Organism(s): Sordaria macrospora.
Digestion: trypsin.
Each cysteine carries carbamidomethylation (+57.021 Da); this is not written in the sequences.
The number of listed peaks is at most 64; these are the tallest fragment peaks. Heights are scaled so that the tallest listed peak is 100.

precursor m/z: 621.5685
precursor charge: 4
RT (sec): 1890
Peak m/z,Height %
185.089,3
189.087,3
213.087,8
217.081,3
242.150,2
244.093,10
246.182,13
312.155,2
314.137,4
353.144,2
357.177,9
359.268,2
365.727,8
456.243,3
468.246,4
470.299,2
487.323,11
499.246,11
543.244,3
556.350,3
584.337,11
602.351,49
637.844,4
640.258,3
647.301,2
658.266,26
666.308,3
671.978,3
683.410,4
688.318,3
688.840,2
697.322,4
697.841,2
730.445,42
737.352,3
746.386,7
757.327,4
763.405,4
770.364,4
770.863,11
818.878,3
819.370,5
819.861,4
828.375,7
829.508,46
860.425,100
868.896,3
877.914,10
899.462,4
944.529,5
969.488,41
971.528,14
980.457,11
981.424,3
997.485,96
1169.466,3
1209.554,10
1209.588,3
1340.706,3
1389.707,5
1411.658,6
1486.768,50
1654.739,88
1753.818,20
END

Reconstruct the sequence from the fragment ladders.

The neutral mass of the precursor (m/z 621.5685, 4+) is 2482.245 Da.

For the y series, read from the C-terminus and start from water plus a proton (19.018):
y2 246.182: +227.164 = a gap that fits K + V (order open)
y3 359.268: +113.086 = L/I
y4 487.323: +128.055 = Q
y5 602.351: +115.028 = D
y6 730.445: +128.094 = K
y7 829.508: +99.063 = V
y8 944.529: +115.021 = D
y 1389.707: +445.178 = a gap (residues unknown)
y 1486.768: +97.061 = P
From: last y ion; to: whole peptide (MH+); difference: 996.48 = a gap (residues unknown)

The b-ion series, read from the N-terminus, with a start of 1.007 (one proton):
b2 217.081: +216.074 = a gap that fits D + T, or E + S (order open)
b 746.386: +529.305 = a gap (residues unknown)
b 860.425: +114.039 = N
b 997.485: +137.060 = H
b 1209.554: +212.069 = a gap that fits D + P (order open)
b 1411.658: +202.104 = tentatively T + T
b 1654.739: +243.081 = a gap that fits D + Q, or E + N, or G + W (order open)
b 1753.818: +99.079 = V

The complement of y 1389.707 lies 115.00 from b 1209.554: D
The complement of y 944.529 lies 128.07 from b 1411.658: Q

These steps get as far as [gap 216.074][gap 529.305]NHPD[gap 202.104]QDVKDQL[gap 227.164], leaving the gaps open. Mass does not tell L from I, so L stands for either.

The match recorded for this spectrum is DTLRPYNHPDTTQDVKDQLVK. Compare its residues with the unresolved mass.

216.074 Da is DT, whose residues add up to 216.075.
529.305 Da is LRPY, whose residues add up to 529.301.
202.104 Da is TT, whose residues add up to 202.095.
227.164 Da is VK, whose residues add up to 227.163.
The whole peptide comes to 2482.245 Da, against 2482.245 measured.

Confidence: 99%
Fragment ions: b7 860.425 | b8 997.485 | b14 1654.739 | y13 1486.768 | y5 602.351 | y7 829.508 | y6 730.445 | a8 969.488 | internal-PDTTQD 658.266 | b15 1753.818 | y2 246.182 | y4 487.323 | b8(2+) 499.246 | b8-NH3 980.457 | y5-H2O 584.337 | internal-QD 244.093 | b10 1209.554 | internal-DQL 357.177 | internal-PD 213.087 | y6(2+) 365.727 | b6 746.386 | b12 1411.658 | y8 944.529 | y12 1389.707 | b14-NH3(2+) 819.370 | b13(2+) 770.364 | b12-H2O(2+) 697.322 | internal-PDT 314.137 | y11(2+) 637.844 | internal-DQLV 456.243 | b2 217.081 | b14-H2O(2+) 818.878 | b15-NH3(2+) 868.896 | internal-PDTTQ 543.244 | b17(3+) 666.308 | a2 189.087 | y3 359.268 | y4-NH3 470.299 | b11-NH3(2+) 647.301 | internal-QL 242.150 | b3-H2O 312.155